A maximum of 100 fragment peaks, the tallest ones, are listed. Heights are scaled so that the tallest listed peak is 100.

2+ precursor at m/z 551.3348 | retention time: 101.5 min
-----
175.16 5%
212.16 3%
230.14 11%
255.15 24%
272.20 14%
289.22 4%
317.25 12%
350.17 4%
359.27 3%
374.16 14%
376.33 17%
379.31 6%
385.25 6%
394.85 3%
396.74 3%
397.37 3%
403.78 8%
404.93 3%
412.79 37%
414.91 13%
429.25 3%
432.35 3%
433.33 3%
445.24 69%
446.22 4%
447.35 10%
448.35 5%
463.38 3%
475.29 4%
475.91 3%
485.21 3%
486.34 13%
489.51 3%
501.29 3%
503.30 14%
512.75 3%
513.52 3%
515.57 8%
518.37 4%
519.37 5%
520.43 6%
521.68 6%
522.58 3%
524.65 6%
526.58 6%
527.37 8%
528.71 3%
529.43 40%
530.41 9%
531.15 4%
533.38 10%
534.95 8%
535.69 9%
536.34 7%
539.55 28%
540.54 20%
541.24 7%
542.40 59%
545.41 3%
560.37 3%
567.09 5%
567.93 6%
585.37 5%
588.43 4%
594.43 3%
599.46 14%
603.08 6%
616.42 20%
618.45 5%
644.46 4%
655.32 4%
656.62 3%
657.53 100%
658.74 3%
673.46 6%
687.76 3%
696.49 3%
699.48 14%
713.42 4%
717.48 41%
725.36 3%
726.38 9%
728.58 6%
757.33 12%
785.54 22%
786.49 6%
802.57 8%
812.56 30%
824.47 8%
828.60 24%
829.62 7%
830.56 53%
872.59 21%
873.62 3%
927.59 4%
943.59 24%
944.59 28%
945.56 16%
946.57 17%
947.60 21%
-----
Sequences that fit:
- [TMT6plex]-SWITIPR: 0.99
Chemical formula: C49[13C]4H85N12[15N]O12
Theoretical neutral mass: 1100.6545 Da
Share of listed intensity explained: 30%
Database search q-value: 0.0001
Observed mass: 1100.655 Da
What each peak is:
| m/z | ion |
|---|---|
| 175.16 | y1 |
| 272.20 | y2 |
| 289.22 | a1 |
| 317.25 | b1 |
| 385.25 | y3 |
| 475.29 | a2 |
| 486.34 | y4 |
| 503.30 | b2 |
| 542.40 | prec-H2O²⁺ |
| 588.43 | a3 |
| 599.46 | y5 |
| 616.42 | b3 |
| 699.48 | b4-H2O |
| 717.48 | b4 |
| 785.54 | y6 |
| 786.49 | y6 13C |
| 802.57 | a5 |
| 812.56 | b5-H2O |
| 830.56 | b5 |
| 927.59 | b6 |

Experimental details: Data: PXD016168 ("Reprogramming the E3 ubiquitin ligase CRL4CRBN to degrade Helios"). This one is from Homo sapiens. Conditions of this sample: run type: fraction series; strain: Jurkat; material: cells; health: T-cell acute lymphoblastic leukemia cell line; time: 4 hours; tmt channels: vehicle (DMSO) x3, ALV1 1 µM, ALV2 1 µM; fraction: 11. Peptides were generated by digestion with trypsin. Recorded with CID fragmentation (instrument: Orbitrap Fusion Lumos). Fragment m/z values are accurate only to about 0.5.